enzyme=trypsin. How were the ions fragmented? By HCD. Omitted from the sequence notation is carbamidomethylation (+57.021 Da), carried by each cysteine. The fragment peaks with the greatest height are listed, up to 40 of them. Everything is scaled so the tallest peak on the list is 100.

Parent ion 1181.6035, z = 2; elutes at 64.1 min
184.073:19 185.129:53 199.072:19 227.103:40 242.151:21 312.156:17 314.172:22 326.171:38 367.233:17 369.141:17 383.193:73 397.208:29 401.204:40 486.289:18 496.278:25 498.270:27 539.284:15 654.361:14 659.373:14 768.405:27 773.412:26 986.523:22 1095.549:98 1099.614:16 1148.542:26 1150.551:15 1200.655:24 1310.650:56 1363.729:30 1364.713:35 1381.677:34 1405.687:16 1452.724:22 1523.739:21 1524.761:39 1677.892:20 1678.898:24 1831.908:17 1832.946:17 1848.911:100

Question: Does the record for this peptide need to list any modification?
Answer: The answer is no.

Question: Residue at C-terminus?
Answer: K (lysine).

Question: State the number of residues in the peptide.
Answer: Number of residues: 23.

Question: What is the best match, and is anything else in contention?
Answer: ALESIPEVAAASQPTENGVGFFK
Confidence in the match: 0.99
Lower-ranked matches: n/a

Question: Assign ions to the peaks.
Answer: y4 (498.270), y6 (654.361), y7 (768.405), y10 (1095.549), y12 (1310.650), y13 (1381.677), y14 (1452.724), y15 (1523.739), y18 (1848.911), b2 (185.129), b3 (314.172), b4 (401.204), b14 (1364.713), y18-NH3 (1831.908), b4-H2O (383.193), b5-H2O (496.278), int(PE) (227.103), int(VAA) (242.151), int(PEV) (326.171), int(PEVA) (397.208), int(PEVAAA) (539.284)

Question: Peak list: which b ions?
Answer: b2, b3, b4 and b14.